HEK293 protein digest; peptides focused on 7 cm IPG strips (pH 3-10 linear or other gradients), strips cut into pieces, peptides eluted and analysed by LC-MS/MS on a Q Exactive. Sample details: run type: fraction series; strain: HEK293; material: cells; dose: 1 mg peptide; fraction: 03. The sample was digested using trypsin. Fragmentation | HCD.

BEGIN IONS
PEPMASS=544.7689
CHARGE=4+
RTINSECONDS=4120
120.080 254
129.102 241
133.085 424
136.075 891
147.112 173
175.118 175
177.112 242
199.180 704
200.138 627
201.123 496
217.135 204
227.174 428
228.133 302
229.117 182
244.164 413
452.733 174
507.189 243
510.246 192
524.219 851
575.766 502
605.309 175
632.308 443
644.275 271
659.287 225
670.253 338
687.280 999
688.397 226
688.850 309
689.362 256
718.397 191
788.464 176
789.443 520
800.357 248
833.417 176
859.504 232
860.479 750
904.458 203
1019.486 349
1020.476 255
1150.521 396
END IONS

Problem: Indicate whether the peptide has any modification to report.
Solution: Yes. The peptide carries the following: carbamylation on the N-terminus.

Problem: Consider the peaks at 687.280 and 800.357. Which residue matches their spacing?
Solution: The spacing comes out at 113.077. That corresponds to leucine or isoleucine (L/I), residue mass 113.084.

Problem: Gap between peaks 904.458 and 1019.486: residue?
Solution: The spacing of 115.028 matches aspartate (D), whose residue mass is 115.027.

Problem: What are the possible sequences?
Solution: [Carbamyl]-HATGNYIIIMDADLSHHPK, 0.99

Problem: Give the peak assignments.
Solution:
687.280 → b(6)+
136.075 → imm(Y)
524.219 → b(5)+
199.180 → internal II-CO
575.766 → y(10)++
201.123 → internal LS
632.308 → y(11)++
227.174 → internal II
244.164 → y(2)+
1150.521 → y(10)+
1019.486 → y(9)+
670.253 → b(6)-NH3+
688.850 → y(12)++
800.357 → b(7)+
507.189 → b(5)-NH3+
129.102 → y(1)-H2O+
659.287 → a(6)+
904.458 → y(8)+
510.246 → y(9)++
718.397 → y(6)+
229.117 → internal DL
833.417 → y(7)+
605.309 → y(5)+
452.733 → y(8)++
147.112 → y(1)+

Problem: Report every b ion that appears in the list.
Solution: b5, b6 and b7.

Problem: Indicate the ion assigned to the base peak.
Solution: The peak at m/z 687.280 is the ion b(6)+, which here means the first 6 residues (HATGNY), charge 1+.

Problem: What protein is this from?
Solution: Dolichol-phosphate mannosyltransferase subunit 1 (DPM1, O60762), residues 108 to 126.